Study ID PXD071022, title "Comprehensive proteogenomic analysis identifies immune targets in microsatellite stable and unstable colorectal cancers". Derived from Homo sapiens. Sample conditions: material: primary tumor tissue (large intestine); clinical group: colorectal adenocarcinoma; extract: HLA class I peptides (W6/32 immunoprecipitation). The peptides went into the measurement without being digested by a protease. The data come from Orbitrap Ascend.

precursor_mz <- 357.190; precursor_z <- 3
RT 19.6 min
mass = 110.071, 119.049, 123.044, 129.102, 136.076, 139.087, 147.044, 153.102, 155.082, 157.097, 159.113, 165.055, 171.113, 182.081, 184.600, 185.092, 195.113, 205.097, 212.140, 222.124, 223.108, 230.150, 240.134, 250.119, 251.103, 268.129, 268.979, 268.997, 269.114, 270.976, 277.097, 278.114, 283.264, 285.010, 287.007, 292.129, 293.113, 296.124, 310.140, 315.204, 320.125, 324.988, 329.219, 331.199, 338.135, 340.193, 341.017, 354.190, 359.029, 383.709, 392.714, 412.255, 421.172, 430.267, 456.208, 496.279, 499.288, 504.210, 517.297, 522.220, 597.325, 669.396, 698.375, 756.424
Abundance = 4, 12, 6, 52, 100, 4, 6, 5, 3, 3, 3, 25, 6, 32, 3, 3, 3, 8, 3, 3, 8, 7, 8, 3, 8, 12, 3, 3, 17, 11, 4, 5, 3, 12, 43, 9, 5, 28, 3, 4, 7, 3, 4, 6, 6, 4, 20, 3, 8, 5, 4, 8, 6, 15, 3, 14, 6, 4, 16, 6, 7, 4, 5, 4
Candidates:
#1 NEKTTKVSY - 99%
Chemical formula: C46H76N12O17; Calculated mass: 1068.5451 Da; Backbone bonds with an ion: 5 of 8; Residues whose order the peaks leave open: N1-K3, K6-V7
Peak identities:
mz,ion
136.08,imm. Y
182.08,y1+
251.10,y2-H2O+
269.11,y2+
315.20,internal KVS
329.22,internal TKV
331.20,internal KTT
392.71,b7-NH3++
430.27,internal TTKV
456.21,b4-NH3+
496.28,y4+
597.33,y5+
698.38,y6+